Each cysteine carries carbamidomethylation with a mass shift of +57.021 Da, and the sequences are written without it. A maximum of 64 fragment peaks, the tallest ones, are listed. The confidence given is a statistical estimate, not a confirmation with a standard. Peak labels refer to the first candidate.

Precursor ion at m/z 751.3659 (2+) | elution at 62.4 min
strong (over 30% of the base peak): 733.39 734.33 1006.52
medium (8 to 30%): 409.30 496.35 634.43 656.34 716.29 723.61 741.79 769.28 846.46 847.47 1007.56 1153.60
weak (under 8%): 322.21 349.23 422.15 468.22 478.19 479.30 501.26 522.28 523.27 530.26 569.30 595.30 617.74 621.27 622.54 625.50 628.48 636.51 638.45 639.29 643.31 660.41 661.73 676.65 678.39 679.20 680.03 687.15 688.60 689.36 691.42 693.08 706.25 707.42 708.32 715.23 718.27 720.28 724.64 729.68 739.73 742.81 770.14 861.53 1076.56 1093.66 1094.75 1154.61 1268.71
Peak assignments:
* 322.21 = y(2)+
* 349.23 = b(3)+
* 409.30 = y(3)+
* 468.22 = a(4)+
* 478.19 = b(4)-H2O+
* 496.35 = b(4)+
* 522.28 = y(4)+
* 634.43 = y(10)++
* 636.51 = y(5)+
* 656.34 = b(5)+
* 716.29 = y(6)-NH3+
* 733.39 = y(6)+
* 734.33 = y(6)+ iso1
* 769.28 = b(6)+
* 770.14 = b(6)+ iso1
* 846.46 = y(7)+
* 847.47 = y(7)+ iso1
* 1006.52 = y(8)+
* 1007.56 = y(8)+ iso1
* 1076.56 = b(9)-NH3+
* 1093.66 = b(9)+
* 1094.75 = b(9)+ iso1
* 1153.60 = y(9)+
* 1154.61 = y(9)+ iso1
Proposed sequence: SFNFCLPNLSFR, probability 0.99
Calculated monoisotopic mass: 1500.7184 Da
Explained intensity: 67%
Bonds covered: 9 of 11
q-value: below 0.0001
Order not shown by the fragments: S1-F2, F11-R12

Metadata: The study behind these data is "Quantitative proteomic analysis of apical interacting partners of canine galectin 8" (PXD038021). organism=Canis lupus familiaris. Recorded for this sample: treatment: GST-galectin 8 pull-down; extract: apical biotinylation and two-step affinity purification. Proteins were digested with trypsin. The measurements used LTQ Orbitrap Elite as the mass spectrometer and CID for fragmentation. Expect fragment mass errors of up to 0.5 m/z.